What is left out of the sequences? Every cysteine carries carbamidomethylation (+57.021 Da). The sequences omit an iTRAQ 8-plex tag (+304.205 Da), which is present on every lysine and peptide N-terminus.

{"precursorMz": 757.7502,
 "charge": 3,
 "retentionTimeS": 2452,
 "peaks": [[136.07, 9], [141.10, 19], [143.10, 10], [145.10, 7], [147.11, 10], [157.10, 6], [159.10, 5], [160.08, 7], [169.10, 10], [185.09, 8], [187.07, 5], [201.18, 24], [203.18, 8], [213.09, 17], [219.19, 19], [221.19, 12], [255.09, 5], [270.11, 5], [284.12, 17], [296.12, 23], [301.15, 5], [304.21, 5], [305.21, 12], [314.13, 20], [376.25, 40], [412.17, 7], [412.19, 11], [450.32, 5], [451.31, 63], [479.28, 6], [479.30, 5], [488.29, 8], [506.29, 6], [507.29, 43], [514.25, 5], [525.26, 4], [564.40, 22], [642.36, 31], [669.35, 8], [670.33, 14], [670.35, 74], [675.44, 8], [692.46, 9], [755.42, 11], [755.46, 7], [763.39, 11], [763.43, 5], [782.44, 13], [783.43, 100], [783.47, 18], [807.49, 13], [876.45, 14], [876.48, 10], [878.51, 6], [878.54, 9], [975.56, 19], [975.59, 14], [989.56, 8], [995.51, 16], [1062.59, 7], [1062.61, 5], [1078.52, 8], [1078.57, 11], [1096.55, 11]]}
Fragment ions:
- 783.43: b4+
- 670.35: b3+
- 507.29: b2+
- 376.25: b1+
- 642.36: a3+
- 296.12: internal PDT-H2O
- 564.40: y2+
- 314.13: internal PDT
- 284.12: internal PAD
- 213.09: internal PD
- 995.51: b6+
- 975.59: y6+
- 807.49: y4+
- 305.21: cleaved tag
- 1078.57: b7-H2O+
- 1096.55: b7+
- 169.10: internal PA
- 136.07: imm Y
- 692.46: y3+
- 878.54: y5+
- 185.09: internal SP
- 488.29: y6++
- 675.44: y3-NH3+
- 479.28: y6-H2O++
- 479.30: a2+
- 514.25: internal PDTLS
- 1062.61: y7+
- 187.07: internal AD
- 525.26: internal PADQL
Sequence: AMYLPDTLSPADQLK, 0.99
Chemical formula: C88[13C]14H167N23[15N]2O30S
Monoisotopic mass: 2270.2442 Da
Precursor error: -6.8 ppm
Bond coverage: 12 of 14
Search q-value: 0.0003
Protein: Mitochondrial proton/calcium exchanger protein (Letm1, Q9Z2I0)
Position in protein: 419-433
Measured neutral mass: 2270.229 Da

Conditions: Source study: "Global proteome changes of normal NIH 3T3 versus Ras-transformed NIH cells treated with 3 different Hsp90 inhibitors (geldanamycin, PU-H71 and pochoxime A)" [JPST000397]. The biological material was derived from Mus musculus. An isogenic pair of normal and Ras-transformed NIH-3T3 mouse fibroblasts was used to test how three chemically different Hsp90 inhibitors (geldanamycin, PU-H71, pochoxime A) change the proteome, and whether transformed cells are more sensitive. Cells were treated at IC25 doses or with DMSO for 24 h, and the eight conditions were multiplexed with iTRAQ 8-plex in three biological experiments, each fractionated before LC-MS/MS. Proteins were subjected to digestion with trypsin. What were the spectra measured on? TripleTOF 5600.